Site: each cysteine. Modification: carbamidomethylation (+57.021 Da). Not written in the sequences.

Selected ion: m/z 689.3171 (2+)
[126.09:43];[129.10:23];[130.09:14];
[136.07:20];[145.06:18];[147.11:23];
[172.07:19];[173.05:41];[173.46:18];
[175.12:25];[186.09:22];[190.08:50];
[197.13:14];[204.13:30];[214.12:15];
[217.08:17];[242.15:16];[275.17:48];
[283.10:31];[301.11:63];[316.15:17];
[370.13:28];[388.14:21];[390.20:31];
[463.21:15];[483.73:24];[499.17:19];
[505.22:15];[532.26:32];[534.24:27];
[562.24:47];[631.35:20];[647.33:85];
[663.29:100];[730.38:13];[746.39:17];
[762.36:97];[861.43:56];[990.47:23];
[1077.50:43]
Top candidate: DGQSEVVTGDDAGK
Est. probability: 90%
Molecular formula: C54H88N16O26
Mass error: +10.2 ppm
Bonds covered: 12 of 13
Measured neutral mass: 1376.620 Da
Order taken from the database: D1-G2
Identified fragments: 147.11 y1 +K, 204.13 y2 +G, 275.17 y3 +A, 390.20 y4 +D, 505.22 y5 +D, 562.24 y6 +G, 663.29 y7 +T, 762.36 y8 +V, 861.43 y9 +V, 990.47 y10 +E, 1077.50 y11 +S, 173.05 b2 +DG, 301.11 b3 +Q, 388.14 b4 +S, 129.10 y1-H2O, 130.09 y1-NH3, 283.10 b3-H2O, 370.13 b4-H2O, 499.17 b5-H2O, 145.06 a2, 186.09 int. GQ, 217.08 int. SE, 316.15 int. SEV

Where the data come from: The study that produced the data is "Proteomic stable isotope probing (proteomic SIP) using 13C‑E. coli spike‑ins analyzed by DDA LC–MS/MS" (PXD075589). Conditions of this sample: organism: mouse gut microbiome with Escherichia coli spike-in; material: feces peptides spiked with E. coli peptides; treatment: 13C-labeled E. coli peptide spike-in; dose: 50 atom% 13C. Enzyme used for proteolysis: trypsin. Mass spectrometer Orbitrap Fusion, fragmentation HCD.